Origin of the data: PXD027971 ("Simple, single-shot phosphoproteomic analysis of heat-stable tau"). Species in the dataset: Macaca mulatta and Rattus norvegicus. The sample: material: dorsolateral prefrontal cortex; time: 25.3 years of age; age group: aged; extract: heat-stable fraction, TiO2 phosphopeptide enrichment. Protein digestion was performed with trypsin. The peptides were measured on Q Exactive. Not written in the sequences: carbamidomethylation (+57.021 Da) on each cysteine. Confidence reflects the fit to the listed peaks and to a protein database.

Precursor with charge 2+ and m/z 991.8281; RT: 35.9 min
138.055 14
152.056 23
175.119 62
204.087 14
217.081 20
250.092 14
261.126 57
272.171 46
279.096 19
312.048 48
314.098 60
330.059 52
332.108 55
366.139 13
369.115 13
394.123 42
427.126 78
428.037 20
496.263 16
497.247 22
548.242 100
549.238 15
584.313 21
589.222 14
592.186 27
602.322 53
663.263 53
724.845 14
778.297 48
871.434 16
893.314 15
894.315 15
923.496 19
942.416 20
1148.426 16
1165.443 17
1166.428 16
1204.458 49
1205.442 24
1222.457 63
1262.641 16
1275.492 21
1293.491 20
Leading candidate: SEDY[+79.9663]DAGGSQDDDGSNDR
Assignment confidence: 0.60
Also possible: S[+79.9663]EDYDAGGSQDDDGSNDR, 0.25; SEDYDAGGS[+79.9663]QDDDGSNDR, 0.15
Too few site-determining ions to place the modification firmly.
Ions assigned (first sequence): [(175.119, "y1+"), (217.081, "b2+"), (314.098, "b3-H2O+"), (332.108, "b3+"), (548.242, "y5+"), (663.263, "y6+"), (778.297, "y7+"), (893.314, "y8+"), (894.315, "y8+ isotope"), (1165.443, "y11+"), (1204.458, "y12-H2O+"), (1205.442, "y12-NH3+"), (1222.457, "y12+"), (1275.492, "y13-H2O+"), (1293.491, "y13+")]